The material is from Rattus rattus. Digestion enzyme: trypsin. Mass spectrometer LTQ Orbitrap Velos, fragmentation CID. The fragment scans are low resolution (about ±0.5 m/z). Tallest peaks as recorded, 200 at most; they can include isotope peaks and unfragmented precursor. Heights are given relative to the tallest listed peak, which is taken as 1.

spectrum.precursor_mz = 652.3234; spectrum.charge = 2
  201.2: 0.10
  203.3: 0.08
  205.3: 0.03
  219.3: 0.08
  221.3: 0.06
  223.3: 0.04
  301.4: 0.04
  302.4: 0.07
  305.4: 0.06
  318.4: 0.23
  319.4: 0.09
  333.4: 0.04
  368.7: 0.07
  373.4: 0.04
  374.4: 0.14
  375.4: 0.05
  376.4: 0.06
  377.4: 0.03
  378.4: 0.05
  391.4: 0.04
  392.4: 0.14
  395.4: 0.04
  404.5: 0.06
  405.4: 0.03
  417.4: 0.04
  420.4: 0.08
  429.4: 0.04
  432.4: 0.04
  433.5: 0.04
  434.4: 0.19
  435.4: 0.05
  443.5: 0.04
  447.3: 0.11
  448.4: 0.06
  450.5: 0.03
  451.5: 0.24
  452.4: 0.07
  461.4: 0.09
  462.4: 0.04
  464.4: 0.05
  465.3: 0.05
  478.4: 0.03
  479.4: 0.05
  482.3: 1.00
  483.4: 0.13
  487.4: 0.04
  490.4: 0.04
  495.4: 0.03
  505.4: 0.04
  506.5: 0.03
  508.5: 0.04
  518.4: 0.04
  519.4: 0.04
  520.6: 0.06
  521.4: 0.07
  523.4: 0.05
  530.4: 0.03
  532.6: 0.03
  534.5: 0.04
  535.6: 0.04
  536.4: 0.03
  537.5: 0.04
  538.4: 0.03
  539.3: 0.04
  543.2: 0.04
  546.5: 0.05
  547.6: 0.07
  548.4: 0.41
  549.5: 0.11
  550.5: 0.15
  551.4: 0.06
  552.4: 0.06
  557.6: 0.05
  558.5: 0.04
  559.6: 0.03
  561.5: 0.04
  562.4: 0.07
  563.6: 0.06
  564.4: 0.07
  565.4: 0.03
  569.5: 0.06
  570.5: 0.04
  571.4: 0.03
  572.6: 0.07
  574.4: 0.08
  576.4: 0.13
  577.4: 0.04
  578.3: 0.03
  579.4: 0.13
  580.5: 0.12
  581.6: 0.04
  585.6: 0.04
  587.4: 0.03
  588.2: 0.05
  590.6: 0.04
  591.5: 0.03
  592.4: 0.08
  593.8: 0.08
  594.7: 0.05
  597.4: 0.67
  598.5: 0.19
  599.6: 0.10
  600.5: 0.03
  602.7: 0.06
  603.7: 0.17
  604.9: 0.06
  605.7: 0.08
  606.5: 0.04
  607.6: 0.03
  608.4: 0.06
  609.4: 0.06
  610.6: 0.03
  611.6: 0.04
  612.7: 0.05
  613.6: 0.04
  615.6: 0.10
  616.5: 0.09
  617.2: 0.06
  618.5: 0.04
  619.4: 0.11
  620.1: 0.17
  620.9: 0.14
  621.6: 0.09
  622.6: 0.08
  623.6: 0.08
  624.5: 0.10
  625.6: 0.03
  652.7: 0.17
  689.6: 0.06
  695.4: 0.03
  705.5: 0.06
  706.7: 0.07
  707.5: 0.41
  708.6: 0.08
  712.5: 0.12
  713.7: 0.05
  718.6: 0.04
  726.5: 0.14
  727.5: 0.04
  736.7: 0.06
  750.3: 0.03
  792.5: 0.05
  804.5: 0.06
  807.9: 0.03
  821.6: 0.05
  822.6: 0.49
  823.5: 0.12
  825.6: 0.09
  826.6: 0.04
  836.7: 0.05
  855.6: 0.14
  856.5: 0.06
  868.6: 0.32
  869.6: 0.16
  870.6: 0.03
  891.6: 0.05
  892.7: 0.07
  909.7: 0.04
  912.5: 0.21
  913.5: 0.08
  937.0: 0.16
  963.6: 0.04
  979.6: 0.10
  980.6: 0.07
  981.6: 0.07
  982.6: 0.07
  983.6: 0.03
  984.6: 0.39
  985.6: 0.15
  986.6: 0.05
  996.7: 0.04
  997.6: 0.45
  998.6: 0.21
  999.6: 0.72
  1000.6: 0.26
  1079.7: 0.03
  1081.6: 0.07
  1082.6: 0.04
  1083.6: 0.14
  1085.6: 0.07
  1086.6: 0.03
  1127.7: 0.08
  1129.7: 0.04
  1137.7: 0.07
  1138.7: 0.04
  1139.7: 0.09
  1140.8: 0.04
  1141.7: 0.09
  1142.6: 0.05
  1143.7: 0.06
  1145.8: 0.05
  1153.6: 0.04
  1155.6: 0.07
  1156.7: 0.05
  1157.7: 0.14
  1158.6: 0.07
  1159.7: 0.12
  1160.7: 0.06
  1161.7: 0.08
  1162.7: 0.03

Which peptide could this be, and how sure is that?
1. (itraq8)-SSIDDSYGR [strong, 95%]

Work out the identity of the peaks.
mz,ion
395.4,y3
482.3,y4
597.4,y5
712.5,y6
825.6,y7
912.5,y8
392.4,b1
479.4,b2
592.4,b3
707.5,b4
822.6,b5
1129.7,b8
464.4,y4-H2O
579.4,y5-H2O
461.4,b2-H2O
574.4,b3-H2O
804.5,b5-H2O
451.5,a2
462.4,b2-H2O 13C
483.4,y4 13C
598.5,y5 13C
708.6,b4 13C
823.5,b5 13C
826.6,y7 13C
913.5,y8 13C

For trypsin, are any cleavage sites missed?
The peptide contains none.

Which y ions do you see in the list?
y3, y4, y5, y6, y7 and y8.